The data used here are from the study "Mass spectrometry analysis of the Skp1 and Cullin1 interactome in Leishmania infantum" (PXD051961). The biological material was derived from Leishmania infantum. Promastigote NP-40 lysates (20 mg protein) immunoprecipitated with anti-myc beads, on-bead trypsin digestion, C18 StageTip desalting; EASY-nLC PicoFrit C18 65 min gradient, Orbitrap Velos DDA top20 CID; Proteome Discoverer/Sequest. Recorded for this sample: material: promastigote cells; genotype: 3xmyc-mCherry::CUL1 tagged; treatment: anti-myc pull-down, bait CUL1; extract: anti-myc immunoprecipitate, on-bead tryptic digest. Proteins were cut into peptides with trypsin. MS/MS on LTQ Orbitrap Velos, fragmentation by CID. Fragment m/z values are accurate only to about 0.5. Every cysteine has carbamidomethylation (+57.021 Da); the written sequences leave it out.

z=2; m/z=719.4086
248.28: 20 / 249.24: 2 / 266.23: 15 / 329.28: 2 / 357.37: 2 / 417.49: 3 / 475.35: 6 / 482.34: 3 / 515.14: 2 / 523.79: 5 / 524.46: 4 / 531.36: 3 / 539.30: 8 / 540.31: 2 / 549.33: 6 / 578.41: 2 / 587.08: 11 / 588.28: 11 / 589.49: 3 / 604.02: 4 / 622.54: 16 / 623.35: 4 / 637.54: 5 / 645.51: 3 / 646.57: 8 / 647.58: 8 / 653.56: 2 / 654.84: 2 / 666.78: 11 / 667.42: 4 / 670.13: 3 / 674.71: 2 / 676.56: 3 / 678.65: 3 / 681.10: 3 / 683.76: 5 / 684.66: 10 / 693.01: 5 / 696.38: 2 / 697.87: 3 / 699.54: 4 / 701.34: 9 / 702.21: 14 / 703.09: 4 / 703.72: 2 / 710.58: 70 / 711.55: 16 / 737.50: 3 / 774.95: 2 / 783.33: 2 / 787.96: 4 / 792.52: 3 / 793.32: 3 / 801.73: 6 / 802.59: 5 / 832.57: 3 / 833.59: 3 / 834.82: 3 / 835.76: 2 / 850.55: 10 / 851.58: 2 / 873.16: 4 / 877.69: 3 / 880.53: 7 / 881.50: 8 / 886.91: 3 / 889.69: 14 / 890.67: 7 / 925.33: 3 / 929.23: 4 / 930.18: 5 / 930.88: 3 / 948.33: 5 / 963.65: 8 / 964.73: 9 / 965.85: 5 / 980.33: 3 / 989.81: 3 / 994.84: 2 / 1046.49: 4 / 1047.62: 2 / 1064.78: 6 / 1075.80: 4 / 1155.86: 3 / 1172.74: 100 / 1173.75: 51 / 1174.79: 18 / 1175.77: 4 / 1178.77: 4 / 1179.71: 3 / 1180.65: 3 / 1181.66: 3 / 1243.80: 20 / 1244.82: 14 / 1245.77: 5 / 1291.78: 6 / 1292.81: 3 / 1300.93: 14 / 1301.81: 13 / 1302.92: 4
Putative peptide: HGAPSVSTILTNIK
How sure: very strong, 99%
Modifications: none
Chemical formula: C63H108N18O20
Explained intensity: 56%
Bond coverage: 11 of 13
Neutral mass: 1436.803 Da
Order not shown by the fragments: S5-V6, S7-T8
Ions assigned: b3-18 (248.28), b3 (266.23), y4 (475.35), b6-18 (531.36), b6 (549.33), y11^2 (587.08), y12^2 (622.54), p-18^2 (710.58), b8 (737.50), b9-18 (832.57), b9 (850.55), b9 M+1 (851.58), y8 (889.69), y8 M+1 (890.67), b10 (963.65), b11 (1064.78), y10 (1075.80), y11 (1172.74), y11 M+1 (1173.75), b12 (1178.77), b12 M+1 (1179.71), y12 (1243.80), y12 M+1 (1244.82), b13 (1291.78), b13 M+1 (1292.81), y13 (1300.93), y13 M+1 (1301.81)